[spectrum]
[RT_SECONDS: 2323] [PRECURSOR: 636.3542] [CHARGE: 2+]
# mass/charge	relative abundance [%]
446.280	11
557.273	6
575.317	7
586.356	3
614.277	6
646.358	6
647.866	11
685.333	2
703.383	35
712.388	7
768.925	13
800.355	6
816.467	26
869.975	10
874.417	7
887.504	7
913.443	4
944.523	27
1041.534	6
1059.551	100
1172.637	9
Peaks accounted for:
y3 446.280
y4 575.317
y5 646.358
y6 703.383
y7 816.467
y8 887.504
y9 944.523
y10-H2O 1041.534
y10 1059.551
y11 1172.637
Candidate: VIDGAIGAEWLK (99%)
PTMs: none
Theoretical neutral mass: 1270.6921 Da
Share of listed intensity explained: 76%
Bond coverage: 9 of 11
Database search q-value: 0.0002
Stretches of unproven order: W10-K12

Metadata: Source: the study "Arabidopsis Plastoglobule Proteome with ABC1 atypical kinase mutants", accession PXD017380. The biological source of the sample is Arabidopsis thaliana. Sample details: strain: Col-0; time: 2.5 weeks growth; medium: soil, 16 hour photoperiod. The sample was digested using trypsin. The instrument was Q Exactive.